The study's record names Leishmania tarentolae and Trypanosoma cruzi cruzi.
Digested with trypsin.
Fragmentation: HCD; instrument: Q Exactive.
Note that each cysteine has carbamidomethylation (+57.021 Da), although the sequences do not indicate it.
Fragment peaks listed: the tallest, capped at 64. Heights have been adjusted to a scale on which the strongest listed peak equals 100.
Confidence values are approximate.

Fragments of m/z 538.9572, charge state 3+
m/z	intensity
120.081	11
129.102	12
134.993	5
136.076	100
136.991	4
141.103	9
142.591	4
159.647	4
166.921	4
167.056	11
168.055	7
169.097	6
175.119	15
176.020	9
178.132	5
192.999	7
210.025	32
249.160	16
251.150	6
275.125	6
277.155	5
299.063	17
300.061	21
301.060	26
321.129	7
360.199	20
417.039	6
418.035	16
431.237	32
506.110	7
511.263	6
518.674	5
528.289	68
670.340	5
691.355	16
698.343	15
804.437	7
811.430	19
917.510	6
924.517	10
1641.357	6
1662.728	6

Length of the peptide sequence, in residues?
Residue count: 14.

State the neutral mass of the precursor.
1613.850 Da, the result of (m/z minus 1.00728) times 3.

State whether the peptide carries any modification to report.
Negative.

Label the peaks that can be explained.
y1 = 175.119, y4 = 360.199, y5 = 431.237, y6 = 528.289, y7 = 691.355, y8 = 804.437, b2 = 277.155, b5 = 698.343, b6 = 811.430, b7 = 924.517, y6-NH3 = 511.263, a2 = 249.160, internal-PA-CO = 141.103, internal-PA = 169.097, internal-HL = 251.150, internal-HH = 275.125, Imm-F = 120.081, Imm-Y = 136.076

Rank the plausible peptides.
LYFHHLLYPAGGAR
Estimated confidence: high
Other contenders: nothing close

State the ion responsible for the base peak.
The ion Imm-Y gives the peak at m/z 136.076; it corresponds to the immonium ion of tyrosine.

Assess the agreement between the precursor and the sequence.
Calculated m/z 538.9562 implies an error of +1.9 ppm.

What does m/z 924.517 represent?
The ion b7 accounts for m/z 924.517: the first 7 residues (LYFHHLL), charge 1+.

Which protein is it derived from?
Uncharacterized protein (LtaPh_3510900, A0A640KU04, Leishmania tarentolae), residues 66 to 79.